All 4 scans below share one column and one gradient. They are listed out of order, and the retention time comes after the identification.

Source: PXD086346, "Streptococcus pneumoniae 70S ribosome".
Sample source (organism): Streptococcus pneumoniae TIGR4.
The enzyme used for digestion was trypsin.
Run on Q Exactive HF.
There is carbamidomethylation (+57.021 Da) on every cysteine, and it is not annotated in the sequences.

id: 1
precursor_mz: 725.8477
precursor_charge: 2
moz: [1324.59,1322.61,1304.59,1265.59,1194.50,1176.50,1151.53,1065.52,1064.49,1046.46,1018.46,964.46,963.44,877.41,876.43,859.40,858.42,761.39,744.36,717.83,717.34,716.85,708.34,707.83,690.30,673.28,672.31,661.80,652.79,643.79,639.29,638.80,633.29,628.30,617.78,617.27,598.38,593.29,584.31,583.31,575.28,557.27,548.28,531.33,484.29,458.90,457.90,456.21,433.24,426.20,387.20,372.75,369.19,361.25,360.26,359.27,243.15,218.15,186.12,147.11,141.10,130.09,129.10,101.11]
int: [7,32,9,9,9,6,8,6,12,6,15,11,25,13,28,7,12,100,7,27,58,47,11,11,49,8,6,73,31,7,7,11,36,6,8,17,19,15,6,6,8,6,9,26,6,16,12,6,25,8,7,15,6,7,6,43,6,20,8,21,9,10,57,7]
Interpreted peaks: 147.11 is y1, 218.15 is y2, 433.24 is y4, 548.28 is y5, 761.39 is y7, 876.43 is y8, 963.44 is y9, 1064.49 is y10, 1151.53 is y11, 1265.59 is y13, 633.29 is y13(2+), 1322.61 is y14, 661.80 is y14(2+), 186.12 is b2, 243.15 is b3, 387.20 is b5, 575.28 is b7, 690.30 is b8, 1018.46 is b11, 617.27 is b13(2+), 1304.59 is b14, 652.79 is b14(2+), 129.10 is y1-H2O, 130.09 is y1-NH3, 744.36 is y7-NH3, 858.42 is y8-H2O, 859.40 is y8-NH3, 369.19 is b5-H2O, 557.27 is b7-H2O, 673.28 is b8-NH3, 643.79 is b14-H2O(2+), 101.11 is a1, 716.85 is precursor-H2O(2+), 717.34 is precursor-NH3(2+)
Plausible peptides: {"KGGGSTSN[Deamidated]GRDSQAK": 0.99}
Retention time: 11.1 min

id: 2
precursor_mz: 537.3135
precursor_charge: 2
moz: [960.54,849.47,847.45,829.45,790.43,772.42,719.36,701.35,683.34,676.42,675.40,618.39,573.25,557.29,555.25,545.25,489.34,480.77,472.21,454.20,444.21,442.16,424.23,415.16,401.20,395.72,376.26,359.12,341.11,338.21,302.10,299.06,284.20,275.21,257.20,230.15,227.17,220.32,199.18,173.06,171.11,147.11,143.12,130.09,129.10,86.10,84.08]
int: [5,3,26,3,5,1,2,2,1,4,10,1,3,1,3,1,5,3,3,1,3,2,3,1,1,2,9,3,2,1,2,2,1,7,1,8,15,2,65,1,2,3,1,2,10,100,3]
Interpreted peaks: 147.11 is y1, 275.21 is y2, 376.26 is y3, 489.34 is y4, 618.39 is y5, 675.40 is y6, 338.21 is y6(2+), 790.43 is y7, 395.72 is y7(2+), 847.45 is y8, 424.23 is y8(2+), 960.54 is y9, 480.77 is y9(2+), 227.17 is b2, 284.20 is b3, 129.10 is y1-H2O, 130.09 is y1-NH3, 257.20 is y2-H2O, 772.42 is y7-H2O, 829.45 is y8-H2O, 199.18 is a2, 143.12 is internal-LG-CO, 171.11 is internal-LG, 173.06 is internal-GN[Deamidated], 230.15 is internal-TK, 302.10 is internal-N[Deamidated]GE, 359.12 is internal-GN[Deamidated]GE, 401.20 is internal-GELT, 84.08 is imm K-NH3, 86.10 is imm L/I
Plausible peptides: {"ILGN[Deamidated]GELTKK": 0.99}
Retention time: 40.2 min

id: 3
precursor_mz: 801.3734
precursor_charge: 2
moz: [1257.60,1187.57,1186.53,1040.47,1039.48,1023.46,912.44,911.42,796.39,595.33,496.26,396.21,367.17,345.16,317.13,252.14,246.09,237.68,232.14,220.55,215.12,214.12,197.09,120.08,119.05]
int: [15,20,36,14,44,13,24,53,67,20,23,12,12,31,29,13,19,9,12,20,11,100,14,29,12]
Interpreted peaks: 232.14 is y2, 496.26 is y4, 595.33 is y5, 796.39 is y7, 911.42 is y8, 1039.48 is y9, 1186.53 is y10, 1257.60 is y11, 214.12 is b2, 345.16 is b3, 215.12 is y2-NH3, 197.09 is b2-NH3, 317.13 is internal-NMA, 120.08 is imm F
Plausible peptides: {"VNMAFQN[Deamidated]SNVTYGR": 0.95}
Retention time: 53.7 min

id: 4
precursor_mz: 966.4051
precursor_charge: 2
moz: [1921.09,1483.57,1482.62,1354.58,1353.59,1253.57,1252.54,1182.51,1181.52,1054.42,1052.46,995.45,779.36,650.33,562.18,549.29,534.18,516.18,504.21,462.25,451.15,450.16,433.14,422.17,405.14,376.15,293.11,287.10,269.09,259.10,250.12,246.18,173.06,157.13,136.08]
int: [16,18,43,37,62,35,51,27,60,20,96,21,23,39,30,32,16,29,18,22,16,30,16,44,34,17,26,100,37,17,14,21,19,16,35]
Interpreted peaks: 246.18 is y2, 462.25 is y4, 549.29 is y5, 650.33 is y6, 995.45 is y9, 1052.46 is y10, 1181.52 is y11, 1252.54 is y12, 1353.59 is y13, 1482.62 is y14, 173.06 is b2, 287.10 is b3, 450.16 is b4, 269.09 is b3-H2O, 433.14 is b4-NH3, 562.18 is b5-NH3, 259.10 is a3, 293.11 is internal-YE, 136.08 is imm Y
Plausible peptides: {"N[Deamidated]GNYETAEGSEETSSEVK": 0.85, "NGN[Deamidated]YETAEGSEETSSEVK": 0.05}
Retention time: 17.0 min